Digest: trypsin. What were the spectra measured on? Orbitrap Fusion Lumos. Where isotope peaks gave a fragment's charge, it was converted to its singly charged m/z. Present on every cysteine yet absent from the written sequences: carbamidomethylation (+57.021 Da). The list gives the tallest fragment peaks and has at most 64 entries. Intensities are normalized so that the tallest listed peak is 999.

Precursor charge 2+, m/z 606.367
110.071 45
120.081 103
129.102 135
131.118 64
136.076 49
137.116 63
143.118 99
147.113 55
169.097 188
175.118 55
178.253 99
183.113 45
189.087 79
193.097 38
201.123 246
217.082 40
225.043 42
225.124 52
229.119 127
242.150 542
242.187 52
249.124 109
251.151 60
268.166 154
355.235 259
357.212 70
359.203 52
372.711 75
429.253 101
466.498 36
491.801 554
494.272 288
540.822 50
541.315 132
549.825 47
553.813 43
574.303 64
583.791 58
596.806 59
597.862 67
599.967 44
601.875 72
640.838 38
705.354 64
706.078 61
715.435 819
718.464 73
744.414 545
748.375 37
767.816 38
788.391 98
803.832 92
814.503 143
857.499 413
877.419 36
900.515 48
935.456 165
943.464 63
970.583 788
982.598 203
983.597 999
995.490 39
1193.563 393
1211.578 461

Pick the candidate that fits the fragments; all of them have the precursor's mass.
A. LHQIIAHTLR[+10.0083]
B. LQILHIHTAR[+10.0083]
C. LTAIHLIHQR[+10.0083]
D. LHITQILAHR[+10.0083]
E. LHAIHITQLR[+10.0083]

Best fit: B

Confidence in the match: 99%
Annotation:
ion	m/z
y8	970.583
y6	744.414
b2	242.150
y7	857.499
y4	494.272
b3	355.235
y9-NH3^2+	541.315
y7^2+	429.253
y6^2+	372.711
b6	718.464
y3	357.212
b2-NH3	225.124
y9-H2O^2+	540.822
y9^2+	549.825
imm. H	110.071